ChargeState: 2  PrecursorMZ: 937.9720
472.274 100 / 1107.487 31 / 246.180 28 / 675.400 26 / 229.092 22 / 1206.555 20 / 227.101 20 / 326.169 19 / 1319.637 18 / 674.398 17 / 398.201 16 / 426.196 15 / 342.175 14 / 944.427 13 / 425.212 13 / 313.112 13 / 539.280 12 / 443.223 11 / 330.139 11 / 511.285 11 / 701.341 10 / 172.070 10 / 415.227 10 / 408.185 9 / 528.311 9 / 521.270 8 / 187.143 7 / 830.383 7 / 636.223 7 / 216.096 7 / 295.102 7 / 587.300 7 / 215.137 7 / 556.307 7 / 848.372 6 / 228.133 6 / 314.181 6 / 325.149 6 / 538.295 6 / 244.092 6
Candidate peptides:
  ITNGGILVYNENDPEVK [99%]
Mods: none | Elemental formula: C82H131N21O29 | Monoisotopic mass: 1873.9422 Da | Error: -6.8 ppm | Bonds covered: 11 of 16 | Protein match: Cytoplasmic peptidoglycan synthetase domain protein (Fjoh_0414, A5FMW6) | Position in protein: 212-228
Peak assignments:
172.070 int NG
187.143 a2
215.137 b2
216.096 int TN
227.101 int PE
228.133 int GGI
229.092 int NGG
244.092 int NE
246.180 y2
326.169 int PEV
330.139 int TNGG
342.175 int NGGI
415.227 a5
425.212 b5-H2O
426.196 b5-NH3
443.223 b5
472.274 y4
528.311 a6
538.295 b6-H2O
539.280 b6-NH3
556.307 b6
587.300 y5
701.341 y6
830.383 y7
944.427 y8
1107.487 y9
1206.555 y10
1319.637 y11

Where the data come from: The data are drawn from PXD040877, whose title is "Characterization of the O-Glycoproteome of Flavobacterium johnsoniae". Material from Flavobacterium johnsoniae UW101 was analysed. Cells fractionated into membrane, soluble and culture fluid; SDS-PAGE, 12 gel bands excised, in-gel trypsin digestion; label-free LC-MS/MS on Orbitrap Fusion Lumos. The proteins underwent trypsin digestion. The instrument in this experiment was Orbitrap Fusion Lumos.